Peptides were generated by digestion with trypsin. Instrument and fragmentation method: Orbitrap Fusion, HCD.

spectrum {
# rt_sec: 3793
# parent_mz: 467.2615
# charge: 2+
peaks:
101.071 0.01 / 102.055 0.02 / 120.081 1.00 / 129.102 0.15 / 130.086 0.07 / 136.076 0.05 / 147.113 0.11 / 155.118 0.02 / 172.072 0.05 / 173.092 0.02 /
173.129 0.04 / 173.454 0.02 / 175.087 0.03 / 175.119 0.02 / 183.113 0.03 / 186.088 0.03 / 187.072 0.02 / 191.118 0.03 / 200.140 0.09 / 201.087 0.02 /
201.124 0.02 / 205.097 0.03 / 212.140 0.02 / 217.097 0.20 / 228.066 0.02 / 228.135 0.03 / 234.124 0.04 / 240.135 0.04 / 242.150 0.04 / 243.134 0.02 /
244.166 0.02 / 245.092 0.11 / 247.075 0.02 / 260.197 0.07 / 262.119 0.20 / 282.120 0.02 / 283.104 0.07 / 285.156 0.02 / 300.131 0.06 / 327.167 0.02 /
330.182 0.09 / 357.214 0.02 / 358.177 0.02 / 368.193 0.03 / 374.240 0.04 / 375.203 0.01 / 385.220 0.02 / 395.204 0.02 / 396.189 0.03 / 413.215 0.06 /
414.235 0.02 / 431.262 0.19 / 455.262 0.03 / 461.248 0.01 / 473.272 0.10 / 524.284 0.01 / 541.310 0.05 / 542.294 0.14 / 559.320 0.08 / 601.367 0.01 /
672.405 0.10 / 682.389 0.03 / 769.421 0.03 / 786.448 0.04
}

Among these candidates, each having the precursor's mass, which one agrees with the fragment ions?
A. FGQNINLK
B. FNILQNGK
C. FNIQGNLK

Best fit: C

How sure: 0.99
What each peak is: immonium Q 101.07 | immonium F 120.08 | y1-H2O 129.10 | y1-NH3 130.09 | y1 147.11 | GN internal 172.07 | QG internal 186.09 | NI-CO internal 200.14 | NI internal 228.14 | a2 234.12 | IQ internal 242.15 | b2-NH3 245.09 | y2 260.20 | b2 262.12 | GNL internal 285.16 | QGN internal 300.13 | y3-NH3 357.21 | b3-NH3 358.18 | y3 374.24 | b3 375.20 | NIQG internal 413.22 | y4-NH3 414.24 | y4 431.26 | y5-NH3 542.29 | y5 559.32 | y6 672.41 | y7-NH3 769.42 | y7 786.45